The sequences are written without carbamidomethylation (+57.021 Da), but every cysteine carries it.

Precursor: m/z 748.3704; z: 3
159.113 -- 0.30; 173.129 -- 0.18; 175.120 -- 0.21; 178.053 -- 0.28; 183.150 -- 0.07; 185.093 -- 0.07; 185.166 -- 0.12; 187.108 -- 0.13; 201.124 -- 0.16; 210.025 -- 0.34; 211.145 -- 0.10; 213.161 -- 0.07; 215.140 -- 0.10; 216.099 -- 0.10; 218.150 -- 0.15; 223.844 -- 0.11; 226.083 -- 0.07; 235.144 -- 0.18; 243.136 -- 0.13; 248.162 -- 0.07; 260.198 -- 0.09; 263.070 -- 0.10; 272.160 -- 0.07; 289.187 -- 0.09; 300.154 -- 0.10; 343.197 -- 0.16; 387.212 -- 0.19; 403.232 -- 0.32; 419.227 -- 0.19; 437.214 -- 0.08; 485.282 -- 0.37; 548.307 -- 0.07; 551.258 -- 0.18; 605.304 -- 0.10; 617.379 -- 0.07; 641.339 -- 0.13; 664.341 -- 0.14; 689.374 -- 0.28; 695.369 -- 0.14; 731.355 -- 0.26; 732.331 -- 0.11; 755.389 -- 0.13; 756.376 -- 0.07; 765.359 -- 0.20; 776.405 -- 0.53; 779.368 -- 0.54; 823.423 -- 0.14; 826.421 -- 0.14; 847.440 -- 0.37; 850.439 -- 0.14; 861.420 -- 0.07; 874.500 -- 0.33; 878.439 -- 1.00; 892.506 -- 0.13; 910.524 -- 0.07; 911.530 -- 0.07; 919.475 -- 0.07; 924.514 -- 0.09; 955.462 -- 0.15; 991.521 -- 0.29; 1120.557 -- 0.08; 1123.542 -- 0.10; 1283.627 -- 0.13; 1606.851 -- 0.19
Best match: SVDM[+15.9949]TSPLLTNLEAGTHANQK (90%)
Modified residues: oxidation on M4
Elemental formula: C93H155N27O35S
Error: -0.3 ppm
Bond coverage: 7 of 20
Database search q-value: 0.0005
Residues the ladder does not order: S1-V2, D3-T5, P7-L9, T10-L12, G15-K21
Ion assignments:
y16^2	847.440
a2	159.113
y15	1606.851
y9	955.462
y8	826.421
y12	1283.627
b2	187.108
y7	755.389

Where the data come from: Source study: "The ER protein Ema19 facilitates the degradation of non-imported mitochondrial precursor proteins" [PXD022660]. The study covers Chlamydomonas reinhardtii and Saccharomyces cerevisiae. Experimental condition: material: cell lysate; medium: full medium with 2% glucose; extract: GFP-Trap co-immunoprecipitation, on-bead tryptic digest. The protease here was trypsin. Data were collected on Q Exactive HF. Where isotope peaks gave a fragment's charge, it was converted to its singly charged m/z.